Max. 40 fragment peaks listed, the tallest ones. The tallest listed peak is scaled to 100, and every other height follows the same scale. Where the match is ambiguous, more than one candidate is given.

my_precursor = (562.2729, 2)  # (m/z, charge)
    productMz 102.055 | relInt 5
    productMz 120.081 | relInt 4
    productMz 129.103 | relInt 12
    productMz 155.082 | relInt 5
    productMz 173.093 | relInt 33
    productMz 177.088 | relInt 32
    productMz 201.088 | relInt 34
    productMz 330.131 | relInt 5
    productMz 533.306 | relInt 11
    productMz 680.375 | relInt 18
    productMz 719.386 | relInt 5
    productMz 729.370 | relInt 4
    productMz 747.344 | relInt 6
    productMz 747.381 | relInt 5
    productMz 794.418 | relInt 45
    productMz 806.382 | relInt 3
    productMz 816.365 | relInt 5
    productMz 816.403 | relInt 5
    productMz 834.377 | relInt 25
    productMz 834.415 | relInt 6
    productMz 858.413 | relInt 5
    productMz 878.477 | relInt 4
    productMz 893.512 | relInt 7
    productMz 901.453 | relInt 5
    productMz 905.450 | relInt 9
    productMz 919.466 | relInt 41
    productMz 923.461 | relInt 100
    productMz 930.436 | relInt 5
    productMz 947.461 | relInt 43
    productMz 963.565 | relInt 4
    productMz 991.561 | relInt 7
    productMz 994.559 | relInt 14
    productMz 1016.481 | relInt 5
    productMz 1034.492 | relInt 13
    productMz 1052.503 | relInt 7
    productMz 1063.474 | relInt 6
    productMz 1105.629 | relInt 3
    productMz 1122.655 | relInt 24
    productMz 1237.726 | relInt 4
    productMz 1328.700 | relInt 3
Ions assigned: 177.09 -> y2+ +SA, 533.31 -> y5+ +RSI, 680.38 -> y6+ +F, 794.42 -> y7+ +N, 923.46 -> y8+ +E, 1052.50 -> y9+ +E, 201.09 -> b2+ +AE, 330.13 -> b3+ +E, 747.34 -> b6+ +NFR, 834.38 -> b7+ +S, 947.46 -> b8+ +I, 1034.49 -> b9+ +S, 905.45 -> y8-H2O+, 816.37 -> b7-H2O+, 930.44 -> b8-NH3+, 1016.48 -> b9-H2O+, 173.09 -> a2+, 806.38 -> a7+, 919.47 -> a8+, 102.06 -> E immonium, 120.08 -> F immonium
Match: AEENFRSISA, probability 99%
Chemical formula: C47H74N14O18; Calculated monoisotopic mass: 1122.5306 Da; Mass error: +0.6 ppm; Explained intensity: 78%; Cleavages seen: 9 of 9; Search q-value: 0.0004; From protein: Tetratricopeptide repeat protein 39A (TTC39A, Q5SRH9); Protein positions: 524-533; Protein's organism: Homo sapiens

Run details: Sample source (organism): Homo sapiens. Recorded for this sample: strain: HCT116; material: colon cancer cells. No protease step here; the peptides were measured undigested. Measured on Orbitrap Fusion Lumos.